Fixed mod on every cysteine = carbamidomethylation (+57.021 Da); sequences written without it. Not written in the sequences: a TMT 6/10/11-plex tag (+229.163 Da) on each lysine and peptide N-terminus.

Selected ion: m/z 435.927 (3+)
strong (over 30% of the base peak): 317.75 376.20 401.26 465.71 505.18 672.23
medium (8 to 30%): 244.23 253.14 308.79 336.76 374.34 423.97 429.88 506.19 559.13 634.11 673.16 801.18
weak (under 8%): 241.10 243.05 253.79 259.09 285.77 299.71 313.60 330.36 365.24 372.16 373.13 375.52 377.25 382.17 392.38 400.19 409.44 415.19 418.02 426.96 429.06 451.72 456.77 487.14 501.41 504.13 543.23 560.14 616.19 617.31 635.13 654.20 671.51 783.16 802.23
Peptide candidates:
1. SLEIEEK	0.60
2. TDLLEEK	0.20
3. SLLEEEK	0.10
The fragments do not clearly separate these candidates.
Annotated peaks for the first candidate: y2 2+ 253.14 | y3 2+ 317.75 | b4 2+ 336.76 | y4 2+ 374.34 | y1 376.20 | y1 iso1 377.25 | b5 2+ 401.26 | b6-H2O 2+ 456.77 | b6 2+ 465.71 | y2-H2O 487.14 | y2 505.18 | y2 iso1 506.19 | b3 559.13 | b3 iso1 560.14 | y3-H2O 616.19 | y3-H2O iso1 617.31 | y3 634.11 | y3 iso1 635.13 | b4 672.23 | b4 iso1 673.16 | b5 801.18 | b5 iso1 802.23

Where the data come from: The sample analysed here came from Mus musculus. The protease used was trypsin. Peptide fragmentation: CID. Expect fragment mass errors of up to 0.5 m/z.